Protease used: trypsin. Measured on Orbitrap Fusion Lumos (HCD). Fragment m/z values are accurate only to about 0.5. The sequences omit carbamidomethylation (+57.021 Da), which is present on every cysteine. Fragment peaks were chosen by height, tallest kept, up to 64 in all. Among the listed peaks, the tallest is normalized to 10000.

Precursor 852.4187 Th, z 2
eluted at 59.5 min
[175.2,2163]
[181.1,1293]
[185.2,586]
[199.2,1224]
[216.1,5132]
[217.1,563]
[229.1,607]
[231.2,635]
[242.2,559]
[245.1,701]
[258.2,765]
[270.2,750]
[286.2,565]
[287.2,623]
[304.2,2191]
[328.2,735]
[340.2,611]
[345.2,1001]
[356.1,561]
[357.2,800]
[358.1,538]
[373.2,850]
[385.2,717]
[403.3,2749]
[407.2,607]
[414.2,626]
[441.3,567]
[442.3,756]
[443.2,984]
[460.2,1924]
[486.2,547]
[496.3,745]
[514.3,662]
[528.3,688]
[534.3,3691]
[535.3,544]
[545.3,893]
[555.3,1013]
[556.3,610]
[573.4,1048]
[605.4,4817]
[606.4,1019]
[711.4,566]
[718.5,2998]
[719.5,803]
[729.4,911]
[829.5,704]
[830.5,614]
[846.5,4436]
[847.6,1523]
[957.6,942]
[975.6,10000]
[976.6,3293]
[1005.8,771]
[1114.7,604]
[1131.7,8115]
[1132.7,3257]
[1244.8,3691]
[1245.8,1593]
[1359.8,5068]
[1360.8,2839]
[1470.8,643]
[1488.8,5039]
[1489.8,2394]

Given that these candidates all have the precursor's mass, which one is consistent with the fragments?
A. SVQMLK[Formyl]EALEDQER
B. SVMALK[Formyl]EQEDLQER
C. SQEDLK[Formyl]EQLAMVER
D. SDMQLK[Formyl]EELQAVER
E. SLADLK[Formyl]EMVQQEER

Candidate C.

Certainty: 90%
Ions assigned:
y8 975.6
y9 1131.7
b2 216.1
y11 1359.8
y12 1488.8
y5 605.4
y7 846.5
y4 534.3
y10 1244.8
y8 13C 976.6
y9 13C 1132.7
y6 718.5
y11 13C 1360.8
y3 403.3
y12 13C 1489.8
y2 304.2
y1 175.2
b4 460.2
y10 13C 1245.8
y7 13C 847.6
b2-NH3 199.2
b5 573.4
y5 13C 606.4
b5-H2O 555.3
b3 345.2
b4-NH3 443.2
y8-H2O 957.6
b6 729.4
a5 545.3
y6 13C 719.5
b4-H2O 442.3
b3-NH3 328.2
y3-H2O 385.2
y7-NH3 829.5
y12-H2O 1470.8
y2-NH3 287.2
y9-NH3 1114.7
b6-H2O 711.4
y2-H2O 286.2
y4 13C 535.3